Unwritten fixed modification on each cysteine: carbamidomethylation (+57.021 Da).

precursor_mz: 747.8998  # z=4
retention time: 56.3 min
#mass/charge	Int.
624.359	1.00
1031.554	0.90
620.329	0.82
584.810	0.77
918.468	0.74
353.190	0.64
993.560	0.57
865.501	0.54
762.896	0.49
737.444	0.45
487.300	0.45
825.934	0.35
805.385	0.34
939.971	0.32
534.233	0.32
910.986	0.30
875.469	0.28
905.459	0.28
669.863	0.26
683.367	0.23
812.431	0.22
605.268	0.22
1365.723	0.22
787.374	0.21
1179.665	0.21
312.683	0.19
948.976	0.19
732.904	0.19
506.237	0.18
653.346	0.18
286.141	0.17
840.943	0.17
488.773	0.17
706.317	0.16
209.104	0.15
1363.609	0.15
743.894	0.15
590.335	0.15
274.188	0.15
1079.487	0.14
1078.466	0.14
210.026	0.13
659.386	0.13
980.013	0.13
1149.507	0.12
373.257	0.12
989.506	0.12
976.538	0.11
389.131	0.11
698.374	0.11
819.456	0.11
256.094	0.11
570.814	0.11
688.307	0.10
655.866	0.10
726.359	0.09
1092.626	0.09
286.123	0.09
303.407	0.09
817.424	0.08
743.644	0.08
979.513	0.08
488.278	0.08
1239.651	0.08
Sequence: [-17.0265]-QGVEHATVLLHAVGEVGESVQQIHNVVR (confidence 99%)
Formula: C130H210N40O41
Bond coverage: 22 of 27
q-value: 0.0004
Precursor neutral mass: 2987.570 Da
Peak annotations: [(274.19, "y2"), (373.26, "y3"), (487.30, "y4"), (624.36, "y5"), (312.68, "y5^2"), (737.44, "y6"), (865.50, "y7"), (993.56, "y8"), (1092.63, "y9"), (1179.67, "y10"), (590.34, "y10^2"), (1365.72, "y12"), (683.37, "y12^2"), (732.90, "y13^2"), (825.93, "y15^2"), (875.47, "y16^2"), (910.99, "y17^2"), (979.51, "y18^2"), (653.35, "y18^3"), (534.23, "b5"), (605.27, "b6"), (706.32, "b7"), (805.39, "b8"), (918.47, "b9"), (1031.55, "b10"), (584.81, "b11^2"), (1239.65, "b12"), (620.33, "b12^2"), (669.86, "b13^2"), (698.37, "b14^2"), (762.90, "b15^2"), (812.43, "b16^2"), (840.94, "b17^2"), (905.46, "b18^2"), (948.98, "b19^2"), (976.54, "y8-NH3"), (488.77, "y8-NH3^2"), (817.42, "y15-NH3^2"), (688.31, "b7-H2O"), (787.37, "b8-H2O"), (939.97, "b19-H2O^2"), (989.51, "b20-H2O^2"), (506.24, "a5"), (743.64, "precursor-NH3^4"), (209.10, "int(HA)"), (286.14, "int(GVE)"), (743.89, "precursor-NH3^4 isotope"), (980.01, "y18^2 isotope")]

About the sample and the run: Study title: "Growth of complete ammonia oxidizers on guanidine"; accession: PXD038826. Derived from Candidatus Nitrospira inopinata. Proteomics of the comammox bacterium Nitrospira inopinata grown on guanidine or ammonium as sole substrate. The design compares protein expression between the two substrate treatments, with replicate cultures. Cleavage enzyme: trypsin. Recorded with HCD fragmentation (instrument: Q Exactive HF).